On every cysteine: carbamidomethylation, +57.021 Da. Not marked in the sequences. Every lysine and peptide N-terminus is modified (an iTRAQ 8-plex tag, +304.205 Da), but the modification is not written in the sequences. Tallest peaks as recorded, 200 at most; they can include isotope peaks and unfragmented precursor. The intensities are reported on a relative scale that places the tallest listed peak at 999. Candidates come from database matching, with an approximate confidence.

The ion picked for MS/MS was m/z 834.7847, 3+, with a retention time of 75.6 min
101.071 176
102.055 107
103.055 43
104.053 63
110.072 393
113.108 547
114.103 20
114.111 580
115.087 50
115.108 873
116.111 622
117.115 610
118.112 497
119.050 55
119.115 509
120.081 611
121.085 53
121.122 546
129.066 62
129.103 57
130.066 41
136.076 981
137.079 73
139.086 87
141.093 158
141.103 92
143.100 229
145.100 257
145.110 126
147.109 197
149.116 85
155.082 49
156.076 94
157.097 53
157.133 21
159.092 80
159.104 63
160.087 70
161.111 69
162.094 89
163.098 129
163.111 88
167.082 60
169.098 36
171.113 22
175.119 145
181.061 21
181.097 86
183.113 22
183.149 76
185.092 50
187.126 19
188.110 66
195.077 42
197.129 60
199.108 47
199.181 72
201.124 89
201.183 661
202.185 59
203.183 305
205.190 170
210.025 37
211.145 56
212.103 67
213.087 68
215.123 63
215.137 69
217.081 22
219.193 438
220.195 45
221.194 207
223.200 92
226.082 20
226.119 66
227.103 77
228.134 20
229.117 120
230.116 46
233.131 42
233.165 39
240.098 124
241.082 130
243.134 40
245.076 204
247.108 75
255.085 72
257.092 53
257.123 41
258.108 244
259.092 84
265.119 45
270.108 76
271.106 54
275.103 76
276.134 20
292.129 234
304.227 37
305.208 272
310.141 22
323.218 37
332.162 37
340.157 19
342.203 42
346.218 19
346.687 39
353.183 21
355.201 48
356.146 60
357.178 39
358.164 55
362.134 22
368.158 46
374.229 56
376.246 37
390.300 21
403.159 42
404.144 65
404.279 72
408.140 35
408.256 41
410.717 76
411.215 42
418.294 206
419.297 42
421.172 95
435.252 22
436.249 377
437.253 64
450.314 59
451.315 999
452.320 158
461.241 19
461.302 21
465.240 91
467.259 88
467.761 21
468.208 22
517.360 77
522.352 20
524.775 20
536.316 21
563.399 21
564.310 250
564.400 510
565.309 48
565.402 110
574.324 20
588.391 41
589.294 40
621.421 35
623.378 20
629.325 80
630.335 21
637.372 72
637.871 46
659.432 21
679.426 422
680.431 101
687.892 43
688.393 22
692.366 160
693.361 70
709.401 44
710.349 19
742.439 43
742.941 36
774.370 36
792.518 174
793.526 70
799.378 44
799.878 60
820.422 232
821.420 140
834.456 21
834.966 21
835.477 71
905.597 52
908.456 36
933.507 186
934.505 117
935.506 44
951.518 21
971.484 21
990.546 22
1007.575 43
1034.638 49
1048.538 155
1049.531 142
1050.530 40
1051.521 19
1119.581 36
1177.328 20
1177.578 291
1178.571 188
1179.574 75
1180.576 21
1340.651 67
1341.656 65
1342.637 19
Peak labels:
ion	m/z
immonium Q	101.071
immonium E	102.055
immonium M	104.053
tag reporter	113.108
tag reporter	114.103
tag reporter	114.111
tag reporter	115.108
tag reporter	116.111
tag reporter	117.115
tag reporter	118.112
tag reporter	119.115
tag reporter	121.122
immonium Y	136.076
immonium Y iso1	137.079
internal LLD	342.203
internal QLD	357.178
internal EYQ-H2O	403.159
internal DEY	408.140
a1	408.256
internal EYQ	421.172
b1	436.249
b1 iso1	437.253
y1	451.315
y1 iso1	452.320
a2	536.316
b2	564.310
y2	564.400
b2 iso1	565.309
y2 iso1	565.402
y3	679.426
y3 iso1	680.431
b3	692.366
y4	792.518
y4 iso1	793.526
b4	820.422
b4 iso1	821.420
y5	905.597
b5	933.507
b5 iso1	934.505
b5 iso2	935.506
y6	1034.638
b6	1048.538
b7	1177.578
b7 iso1	1178.571
b7 iso2	1179.574
b7 iso3	1180.576
b8	1340.651
b8 iso1	1341.656
Candidate sequences:
- MQQQLDEYQELLDIK (prob. 99%)
Formula: C96[13C]14H180N26[15N]2O35S; Cleavages seen: 14 of 14; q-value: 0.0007; Species: Homo sapiens; Measured neutral mass: 2501.332 Da

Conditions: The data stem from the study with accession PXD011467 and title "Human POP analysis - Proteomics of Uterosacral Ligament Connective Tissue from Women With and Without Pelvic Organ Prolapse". The material is from Homo sapiens. Sample details: material: uterosacral ligament connective tissue. Proteolysis: trypsin. The instrument used was Q Exactive.